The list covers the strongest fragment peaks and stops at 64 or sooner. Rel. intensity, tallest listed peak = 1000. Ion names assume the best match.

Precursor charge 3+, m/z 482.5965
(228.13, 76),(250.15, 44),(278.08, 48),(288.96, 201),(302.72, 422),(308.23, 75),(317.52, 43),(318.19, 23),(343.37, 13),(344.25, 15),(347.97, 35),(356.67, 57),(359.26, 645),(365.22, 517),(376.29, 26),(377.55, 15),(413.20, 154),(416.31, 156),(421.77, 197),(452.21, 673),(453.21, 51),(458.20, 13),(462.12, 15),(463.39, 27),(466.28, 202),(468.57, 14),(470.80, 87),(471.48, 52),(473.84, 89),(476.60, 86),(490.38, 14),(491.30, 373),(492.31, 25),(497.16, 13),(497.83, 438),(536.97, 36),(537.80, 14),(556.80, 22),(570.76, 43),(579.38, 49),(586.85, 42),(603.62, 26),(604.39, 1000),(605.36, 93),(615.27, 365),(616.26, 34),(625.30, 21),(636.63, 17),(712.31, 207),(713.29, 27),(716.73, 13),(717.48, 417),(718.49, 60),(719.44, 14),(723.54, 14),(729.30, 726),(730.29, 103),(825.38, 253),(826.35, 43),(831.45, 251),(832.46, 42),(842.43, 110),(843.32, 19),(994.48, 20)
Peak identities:
288.96 → y2
452.21 → y3
615.27 → y4
308.23 → y4 2+
729.30 → y5
365.22 → y5 2+
842.43 → y6
421.77 → y6 2+
344.25 → b1
491.30 → b2
604.39 → b3
302.72 → b3 2+
717.48 → b4
359.26 → b4 2+
831.45 → b5
416.31 → b5 2+
994.48 → b6
497.83 → b6 2+
579.38 → b7 2+
712.31 → y5-NH3
825.38 → y6-NH3
413.20 → y6-NH3 2+ or y6-H2O 2+
476.60 → prec-H2O 3+
453.21 → y3 M+1
492.31 → b2 M+1
605.36 → b3 M+1
616.26 → y4 M+1
713.29 → y5-NH3 M+1
718.49 → b4 M+1
730.29 → y5 M+1
826.35 → y6-NH3 M+1
832.46 → b5 M+1
843.32 → y6 M+1
Interpretation: (tmt)-NFLINYYNR - 99%
Precursor error: +0.7 ppm
Protein's organism: Homo sapiens
Neutral mass: 1444.768 Da

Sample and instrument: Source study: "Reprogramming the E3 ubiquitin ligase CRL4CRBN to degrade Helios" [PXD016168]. Organism(s): Homo sapiens. Experimental condition: run type: fraction series; strain: Jurkat; material: cells; health: T-cell acute lymphoblastic leukemia cell line; time: 4 hours; tmt channels: vehicle (DMSO) x3, ALV1 1 µM, ALV2 1 µM; fraction: 4. Cleavage enzyme: trypsin. Recorded with CID fragmentation (instrument: Orbitrap Fusion Lumos). MS2 resolution: low (0.5 m/z tolerance).